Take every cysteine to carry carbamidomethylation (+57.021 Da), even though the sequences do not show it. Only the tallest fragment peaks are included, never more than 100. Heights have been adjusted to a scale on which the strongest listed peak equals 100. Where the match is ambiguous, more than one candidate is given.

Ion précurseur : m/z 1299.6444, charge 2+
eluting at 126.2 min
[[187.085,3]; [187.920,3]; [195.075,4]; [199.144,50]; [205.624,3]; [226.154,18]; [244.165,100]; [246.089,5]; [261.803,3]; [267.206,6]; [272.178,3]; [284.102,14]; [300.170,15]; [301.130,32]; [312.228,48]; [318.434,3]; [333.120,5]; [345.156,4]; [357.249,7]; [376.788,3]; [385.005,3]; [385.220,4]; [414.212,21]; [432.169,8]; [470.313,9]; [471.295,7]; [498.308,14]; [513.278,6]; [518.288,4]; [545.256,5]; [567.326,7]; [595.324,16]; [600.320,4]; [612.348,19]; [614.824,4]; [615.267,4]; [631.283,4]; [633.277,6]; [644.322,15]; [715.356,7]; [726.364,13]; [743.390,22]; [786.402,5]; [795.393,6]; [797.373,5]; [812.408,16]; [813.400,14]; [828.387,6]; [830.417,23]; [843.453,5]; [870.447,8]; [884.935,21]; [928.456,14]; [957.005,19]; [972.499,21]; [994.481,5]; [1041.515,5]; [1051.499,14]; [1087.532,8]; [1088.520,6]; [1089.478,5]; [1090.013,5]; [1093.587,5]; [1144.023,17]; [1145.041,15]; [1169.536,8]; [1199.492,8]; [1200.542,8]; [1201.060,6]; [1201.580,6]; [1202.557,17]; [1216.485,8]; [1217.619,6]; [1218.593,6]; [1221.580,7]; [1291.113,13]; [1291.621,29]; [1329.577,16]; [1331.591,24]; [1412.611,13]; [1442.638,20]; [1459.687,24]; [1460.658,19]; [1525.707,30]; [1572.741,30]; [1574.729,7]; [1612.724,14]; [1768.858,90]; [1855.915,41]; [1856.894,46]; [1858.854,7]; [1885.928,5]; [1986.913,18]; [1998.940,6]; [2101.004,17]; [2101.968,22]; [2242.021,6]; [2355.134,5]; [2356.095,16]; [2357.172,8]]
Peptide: VVIWNMSPVLQEDDEKDENIPK (confidence 0.99)
Formula: C114H180N28O39S
Theoretical neutral mass: 2597.2683 Da
Precursor error: +2.3 ppm
Matched intensity: 64%
Protein: Protein HIRA (HIRA, P54198)
Protein positions: 40-61
Organism: Homo sapiens
Assignments: 244.165 [y2]; 1768.858 [y15]; 199.144 [b2]; 312.228 [b3]; 1855.915 [y16]; 301.130 [int WN]; 1572.741 [y13]; 1291.621 [precursor-NH3 2+ 13C]; 1331.591 [y11]; 830.417 [b7]; 743.390 [b6]; 884.935 [y15 2+]; 414.212 [int IWN]; 972.499 [y8]; 1442.638 [y12-NH3]; 612.348 [b5]; 226.154 [y2-H2O]; 1986.913 [y17]; 1202.557 [y10]; 2101.004 [y18]; 1144.023 [y19 2+]; 595.324 [b5-NH3]; 812.408 [b7-H2O]; 300.170 [int IW]; 813.400 [b7-NH3]; 928.456 [y16 2+]; 498.308 [b4]; 1291.113 [precursor-NH3 2+]; 726.364 [b6-NH3]; 470.313 [a4]; 1169.536 [b20-NH3 2+]; 432.169 [int WNM]; 1087.532 [y9]; 357.249 [y3]; 471.295 [y4]; 715.356 [y6]; 2242.021 [b19]; 1998.940 [b17]; 513.278 [int VIWN]; 2355.134 [b20]; 843.453 [y7]; 333.120 [int NMS]; 545.256 [int IWNM]; 246.089 [int NM]; 272.178 [int IW-CO]

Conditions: The biological material was derived from Homo sapiens. Recorded for this sample: strain: K562; treatment: none (nuclear proteome); extract: nuclear extract, FASP digest; method: label-free, SAX fractionation; fraction: SAX pH 3. Protein cleavage by trypsin. These are HCD spectra.